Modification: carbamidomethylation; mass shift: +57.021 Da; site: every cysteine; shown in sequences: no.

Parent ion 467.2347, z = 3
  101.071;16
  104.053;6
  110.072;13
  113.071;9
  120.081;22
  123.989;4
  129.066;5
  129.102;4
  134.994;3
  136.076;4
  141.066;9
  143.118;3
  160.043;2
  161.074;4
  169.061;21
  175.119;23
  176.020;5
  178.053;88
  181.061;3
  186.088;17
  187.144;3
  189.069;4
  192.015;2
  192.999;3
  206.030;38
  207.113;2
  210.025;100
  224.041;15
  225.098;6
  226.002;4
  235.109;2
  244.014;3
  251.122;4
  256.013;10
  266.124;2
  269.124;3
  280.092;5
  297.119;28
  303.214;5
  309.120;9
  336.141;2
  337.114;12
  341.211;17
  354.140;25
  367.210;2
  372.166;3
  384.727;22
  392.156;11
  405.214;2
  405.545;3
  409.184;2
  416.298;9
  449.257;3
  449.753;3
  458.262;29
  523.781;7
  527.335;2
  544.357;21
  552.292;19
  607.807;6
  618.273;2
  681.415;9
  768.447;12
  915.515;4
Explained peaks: 175.119 y1+ +R | 303.214 y2+ +K | 416.298 y3+ +L | 544.357 y4+ +Q | 681.415 y5+ +H | 341.211 y5++ | 768.447 y6+ +S | 384.727 y6++ | 915.515 y7+ +F | 458.262 y7++ | 523.781 y8++ +M | 552.292 y9++ +G | 169.061 b2+ +[Gln->pyro-Glu]-QG | 297.119 b3+ +Q | 354.140 b4+ +G | 527.335 y4-NH3+ | 449.257 y7-H2O++ | 449.753 y7-NH3++ | 607.807 y10-NH3++ | 280.092 b3-NH3+ | 337.114 b4-NH3+ | 141.066 a2+ | 269.124 a3+ | 161.074 int(GM-CO) | 186.088 int(GQ) | 189.069 int(GM) | 207.113 int(FS-CO) | 225.098 int(SH) | 235.109 int(FS) | 266.124 int(HQ) | 372.166 int(FSH) | 101.071 Q immonium | 104.053 M immonium | 110.072 H immonium | 120.081 F immonium
Candidate sequences: {"[Gln->pyro-Glu]-QGQGMFSHQLKR": "99%"}
PTMs: cyclisation to pyroglutamate on the N-terminus
Precursor error: -0.3 ppm
Explained intensity: 53%
Observed mass: 1398.682 Da
Residues the ladder does not order: Q1-G2

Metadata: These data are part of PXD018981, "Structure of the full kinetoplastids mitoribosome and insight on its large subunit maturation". Organisms in this study: Leishmania tarentolae and Trypanosoma cruzi cruzi. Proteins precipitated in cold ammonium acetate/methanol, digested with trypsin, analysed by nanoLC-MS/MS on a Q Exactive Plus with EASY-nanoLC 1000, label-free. The protein sample was treated with trypsin for digestion.